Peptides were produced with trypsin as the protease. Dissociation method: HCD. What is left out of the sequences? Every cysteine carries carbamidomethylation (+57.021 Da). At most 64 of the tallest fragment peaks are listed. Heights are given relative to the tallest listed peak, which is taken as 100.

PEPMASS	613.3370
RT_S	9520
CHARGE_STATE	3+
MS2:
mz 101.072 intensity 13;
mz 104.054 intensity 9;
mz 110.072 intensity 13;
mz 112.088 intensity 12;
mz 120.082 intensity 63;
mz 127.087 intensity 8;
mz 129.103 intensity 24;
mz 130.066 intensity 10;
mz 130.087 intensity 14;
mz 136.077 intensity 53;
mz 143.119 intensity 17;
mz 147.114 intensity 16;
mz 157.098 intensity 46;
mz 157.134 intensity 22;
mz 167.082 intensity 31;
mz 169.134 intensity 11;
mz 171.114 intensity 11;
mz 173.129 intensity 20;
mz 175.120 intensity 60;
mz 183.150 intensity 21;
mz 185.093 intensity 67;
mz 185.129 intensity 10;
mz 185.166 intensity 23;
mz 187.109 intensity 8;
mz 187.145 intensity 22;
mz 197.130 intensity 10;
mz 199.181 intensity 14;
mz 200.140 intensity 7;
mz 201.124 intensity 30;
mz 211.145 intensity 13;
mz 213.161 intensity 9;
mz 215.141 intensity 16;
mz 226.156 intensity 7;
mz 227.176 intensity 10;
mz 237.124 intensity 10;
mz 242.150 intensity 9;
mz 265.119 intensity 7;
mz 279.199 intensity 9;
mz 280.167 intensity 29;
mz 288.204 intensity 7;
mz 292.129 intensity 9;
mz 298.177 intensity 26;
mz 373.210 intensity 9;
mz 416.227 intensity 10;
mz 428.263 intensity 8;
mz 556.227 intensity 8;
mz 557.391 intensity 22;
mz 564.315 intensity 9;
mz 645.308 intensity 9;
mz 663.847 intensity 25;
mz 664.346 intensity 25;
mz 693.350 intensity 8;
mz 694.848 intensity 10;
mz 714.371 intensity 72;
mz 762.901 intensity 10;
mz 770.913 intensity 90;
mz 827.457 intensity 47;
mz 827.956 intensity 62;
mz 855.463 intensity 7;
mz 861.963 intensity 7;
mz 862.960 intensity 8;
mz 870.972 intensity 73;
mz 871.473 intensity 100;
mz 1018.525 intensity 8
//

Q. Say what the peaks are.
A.
y1 +R 175.120
y4 +LIR 557.391
y4^2+ 279.199
y10^2+ 663.847
y11^2+ +T 714.371
y12^2+ +L 770.913
y13^2+ +I 827.457
y14^2+ +S 870.972
b2 +PS 185.093
b3 +I 298.177
y14-18^2+ 861.963
b2-18 167.082
b3-18 280.167
a2 157.098
internal SI-28 173.129
internal LT-28 187.145
internal LT-18 197.130
internal IL-28 199.181
internal SI 201.124
internal LT 215.141
internal IL 227.176
internal TY-28 237.124
internal TY 265.119
internal YQ 292.129
imm(Q) 101.072
imm(R-17) 112.088
imm(Y) 136.077
y10^2+ isotope 664.346
y13^2+ isotope 827.956
y14^2+ isotope 871.473

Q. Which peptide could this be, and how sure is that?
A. PSILTYQYAEDLIRR 99%

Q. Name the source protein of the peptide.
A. Haloacid dehalogenase-like hydrolase domain-containing 5 (HDHD5, Q9BXW7), residues 280 to 294.

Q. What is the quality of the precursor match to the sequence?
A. The computed m/z is 613.3317; the error is therefore +8.6 ppm.

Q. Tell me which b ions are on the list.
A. b2 and b3.